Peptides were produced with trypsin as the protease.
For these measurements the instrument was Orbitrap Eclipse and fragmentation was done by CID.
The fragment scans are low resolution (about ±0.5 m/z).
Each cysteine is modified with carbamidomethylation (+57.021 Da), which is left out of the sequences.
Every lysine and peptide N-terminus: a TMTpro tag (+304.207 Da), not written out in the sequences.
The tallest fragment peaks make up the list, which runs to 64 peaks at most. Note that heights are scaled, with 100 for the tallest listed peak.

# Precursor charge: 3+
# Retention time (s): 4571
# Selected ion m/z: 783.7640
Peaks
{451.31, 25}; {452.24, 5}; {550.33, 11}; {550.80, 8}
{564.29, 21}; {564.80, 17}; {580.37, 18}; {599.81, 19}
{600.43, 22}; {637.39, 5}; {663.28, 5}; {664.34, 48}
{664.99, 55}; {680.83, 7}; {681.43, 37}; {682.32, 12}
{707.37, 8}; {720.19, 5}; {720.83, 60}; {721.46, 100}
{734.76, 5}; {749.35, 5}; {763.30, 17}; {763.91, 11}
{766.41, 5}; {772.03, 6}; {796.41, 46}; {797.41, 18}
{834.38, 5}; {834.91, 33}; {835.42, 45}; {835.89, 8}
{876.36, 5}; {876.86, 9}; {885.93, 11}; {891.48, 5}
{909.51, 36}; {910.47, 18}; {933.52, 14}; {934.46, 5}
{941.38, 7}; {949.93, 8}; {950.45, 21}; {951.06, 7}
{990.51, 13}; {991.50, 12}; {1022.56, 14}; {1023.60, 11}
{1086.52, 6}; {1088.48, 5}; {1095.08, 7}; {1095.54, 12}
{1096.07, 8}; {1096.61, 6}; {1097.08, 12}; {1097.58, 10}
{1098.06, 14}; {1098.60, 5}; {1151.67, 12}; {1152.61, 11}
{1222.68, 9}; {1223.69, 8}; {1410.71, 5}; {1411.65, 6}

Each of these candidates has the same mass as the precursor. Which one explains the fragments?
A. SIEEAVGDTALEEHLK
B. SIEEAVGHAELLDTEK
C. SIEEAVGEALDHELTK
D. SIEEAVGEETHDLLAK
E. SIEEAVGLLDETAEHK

SIEEAVGHAELLDTEK, listed as B. Matched ions (b and y): 8 for A, 20 for B, 9 for C, 7 for D and 7 for E.

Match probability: 0.99
Identified fragments: y1 (451.31), y1 M+1 (452.24), b8 2+ (564.29), y2 (580.37), b9 2+ (599.81), b10 2+ (664.34), y9 2+ (680.83), y3 (681.43), y3 M+1 (682.32), b11 2+ (720.83), b4 (763.30), y4 (796.41), y4 M+1 (797.41), b5 (834.38), b13 2+ (835.42), b14 2+ (885.93), y5-H2O (891.48), y5 (909.51), y5 M+1 (910.47), b6 (933.52), b6 M+1 (934.46), b15 2+ (950.45), b7 (990.51), y6 (1022.56), y6 M+1 (1023.60), y7 (1151.67), y7 M+1 (1152.61), y8 (1222.68), y8 M+1 (1223.69)